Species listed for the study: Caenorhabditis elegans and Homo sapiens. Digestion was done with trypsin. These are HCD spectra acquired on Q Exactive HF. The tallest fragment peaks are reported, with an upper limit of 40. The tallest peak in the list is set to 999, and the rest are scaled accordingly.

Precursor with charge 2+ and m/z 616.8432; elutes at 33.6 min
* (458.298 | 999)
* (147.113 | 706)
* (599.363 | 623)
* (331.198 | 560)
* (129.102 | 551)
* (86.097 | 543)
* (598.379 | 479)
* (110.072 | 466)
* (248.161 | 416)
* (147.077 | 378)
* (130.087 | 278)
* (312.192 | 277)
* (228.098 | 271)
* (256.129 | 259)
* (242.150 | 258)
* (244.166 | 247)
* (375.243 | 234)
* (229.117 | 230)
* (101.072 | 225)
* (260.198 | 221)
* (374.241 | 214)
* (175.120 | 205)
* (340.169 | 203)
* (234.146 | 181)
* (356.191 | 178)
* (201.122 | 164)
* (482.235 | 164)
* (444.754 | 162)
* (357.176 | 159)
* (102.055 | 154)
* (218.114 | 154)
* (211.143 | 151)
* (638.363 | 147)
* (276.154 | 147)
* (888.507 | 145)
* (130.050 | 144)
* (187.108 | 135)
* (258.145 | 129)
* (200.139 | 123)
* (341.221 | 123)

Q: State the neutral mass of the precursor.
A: 1231.672 Da, where the mass equals 2 times (m/z − 1.00728).

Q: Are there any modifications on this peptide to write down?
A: No, none to report.

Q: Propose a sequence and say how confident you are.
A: GSTVHIGIHPSK, secure

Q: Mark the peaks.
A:
147.113,y1
331.198,y3
129.102,y1-18
86.097,immonium L/I
110.072,immonium H
130.087,y1-17
228.098,b3-18
234.146,y2
482.235,b5
444.754,y8^2
218.114,a3
638.363,y6
888.507,y8

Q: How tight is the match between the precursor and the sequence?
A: The calculated m/z equals 616.8409; accordingly, the error equals +3.7 ppm.

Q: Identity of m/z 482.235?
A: Peak at m/z 482.235, assigned b5: the first 5 residues (GSTVH), charge 1+.

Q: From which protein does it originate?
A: Large ribosomal subunit protein uL24 (rpl-26, Q19869, Caenorhabditis elegans), residues 91 to 102.

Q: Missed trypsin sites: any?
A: No.